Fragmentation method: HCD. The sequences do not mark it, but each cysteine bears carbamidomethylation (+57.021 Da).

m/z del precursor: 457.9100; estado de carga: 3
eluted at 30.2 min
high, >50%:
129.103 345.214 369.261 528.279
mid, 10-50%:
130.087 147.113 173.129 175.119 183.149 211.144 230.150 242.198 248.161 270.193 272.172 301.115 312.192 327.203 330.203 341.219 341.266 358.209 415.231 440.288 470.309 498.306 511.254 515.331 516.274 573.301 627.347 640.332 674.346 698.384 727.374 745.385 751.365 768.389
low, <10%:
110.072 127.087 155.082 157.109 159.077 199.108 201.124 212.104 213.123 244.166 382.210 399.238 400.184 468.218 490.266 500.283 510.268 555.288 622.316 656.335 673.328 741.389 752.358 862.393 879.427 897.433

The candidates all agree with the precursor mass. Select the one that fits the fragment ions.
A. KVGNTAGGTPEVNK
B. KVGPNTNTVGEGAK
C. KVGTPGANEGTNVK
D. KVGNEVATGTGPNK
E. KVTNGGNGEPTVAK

D, KVGNEVATGTGPNK. Matches (b and y ions) = 4 for A, 2 for B, 2 for C, 12 for D and 3 for E.

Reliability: 0.90
Peak annotations: 129.103 (y(1)-H2O), 130.087 (y(1)-NH3), 147.113 (y(1)), 211.144 (b(2)-NH3), 301.115 (int(GNE)), 358.209 (y(3)), 382.210 (b(4)-NH3), 399.238 (b(4)), 400.184 (int(VGNE)), 415.231 (y(4)), 500.283 (a(5)), 510.268 (b(5)-H2O), 511.254 (b(5)-NH3), 516.274 (y(5)), 528.279 (b(5)), 555.288 (y(6)-H2O), 573.301 (y(6)), 622.316 (y(13)^2), 627.347 (b(6)), 656.335 (y(7)-H2O), 674.346 (y(7)), 698.384 (b(7)), 727.374 (y(8)-H2O), 745.385 (y(8))